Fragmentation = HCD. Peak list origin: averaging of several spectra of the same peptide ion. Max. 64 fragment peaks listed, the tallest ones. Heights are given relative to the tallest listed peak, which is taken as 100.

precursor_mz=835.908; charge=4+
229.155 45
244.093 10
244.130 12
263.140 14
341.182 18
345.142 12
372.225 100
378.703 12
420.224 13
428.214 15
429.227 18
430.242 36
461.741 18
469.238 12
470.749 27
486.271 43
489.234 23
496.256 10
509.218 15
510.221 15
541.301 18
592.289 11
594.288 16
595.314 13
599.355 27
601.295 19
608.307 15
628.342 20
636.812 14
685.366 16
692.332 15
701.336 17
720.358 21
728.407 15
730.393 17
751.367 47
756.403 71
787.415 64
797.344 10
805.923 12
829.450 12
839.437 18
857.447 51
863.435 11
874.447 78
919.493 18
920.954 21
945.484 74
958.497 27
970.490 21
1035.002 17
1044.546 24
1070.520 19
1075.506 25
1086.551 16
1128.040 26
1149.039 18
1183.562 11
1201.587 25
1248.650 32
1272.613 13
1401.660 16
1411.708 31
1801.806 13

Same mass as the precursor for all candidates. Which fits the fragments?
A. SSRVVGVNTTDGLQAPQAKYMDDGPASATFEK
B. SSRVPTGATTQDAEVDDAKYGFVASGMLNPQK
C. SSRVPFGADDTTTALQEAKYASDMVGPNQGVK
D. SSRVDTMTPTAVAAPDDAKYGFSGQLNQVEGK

SSRVPTGATTQDAEVDDAKYGFVASGMLNPQK, listed as B. The matched b and y ions number 3 for A, 35 for B, 3 for C and 4 for D.

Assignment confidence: very high, 99%
Identified fragments: y3 (372.225), y4 (486.271), y5 (599.355), y6 (730.393), y7 (787.415), y8 (874.447), y9 (945.484), y10 (1044.546), y12 (1248.650), y13 (1411.708), y15^2 (805.923), y16^2 (863.435), y17^2 (920.954), y18^2 (970.490), y19^2 (1035.002), y20^2 (1070.520), y21^2 (1128.040), b4 (430.242), b6 (628.342), b7 (685.366), b8 (756.403), b8^2 (378.703), b9 (857.447), b9^2 (429.227), b10 (958.497), b11 (1086.551), b12 (1201.587), b12^2 (601.295), b13 (1272.613), b13^2 (636.812), b14 (1401.660), b14^2 (701.336), b18 (1801.806), b21^2 (1075.506), b22^2 (1149.039), y4-NH3 (469.238), b9-H2O (839.437), b9-H2O^2 (420.224), b10-H2O^2 (470.749), b12-H2O (1183.562), b12-H2O^2 (592.289), b14-H2O^2 (692.332), a8 (728.407), a9 (829.450), QD internal (244.093), TQD internal (345.142), PTGAT internal (428.214), KYGF internal (496.256)